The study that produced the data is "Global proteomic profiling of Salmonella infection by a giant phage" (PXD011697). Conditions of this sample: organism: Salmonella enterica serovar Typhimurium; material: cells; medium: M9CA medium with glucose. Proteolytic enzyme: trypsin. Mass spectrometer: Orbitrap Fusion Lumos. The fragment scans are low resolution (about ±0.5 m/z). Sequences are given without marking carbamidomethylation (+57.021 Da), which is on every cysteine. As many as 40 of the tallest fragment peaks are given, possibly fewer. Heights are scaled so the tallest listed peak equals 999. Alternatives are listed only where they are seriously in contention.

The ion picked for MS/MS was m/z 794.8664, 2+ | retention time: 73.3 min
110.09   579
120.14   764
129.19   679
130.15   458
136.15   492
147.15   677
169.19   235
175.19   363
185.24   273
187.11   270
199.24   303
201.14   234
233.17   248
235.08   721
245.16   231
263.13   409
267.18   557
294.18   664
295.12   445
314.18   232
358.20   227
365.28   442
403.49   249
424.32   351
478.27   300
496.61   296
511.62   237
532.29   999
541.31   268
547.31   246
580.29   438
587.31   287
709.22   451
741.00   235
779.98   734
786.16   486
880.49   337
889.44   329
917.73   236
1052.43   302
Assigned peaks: 120.14 is F immonium | 129.19 is y1-H2O | 147.15 is y1 | 235.08 is b2 | 294.18 is y2 | 365.28 is y3 | 478.27 is y4 | 547.31 is b10-H2O^2 | 580.29 is b5 | 709.22 is b6 | 786.16 is p-H2O^2 | 880.49 is y8
Proposed peptides:
1. HPS(fo)DDEPFSALAFK (low, 40%)
2. (fo)-HPSDDEPFSALAFK (very low, 35%)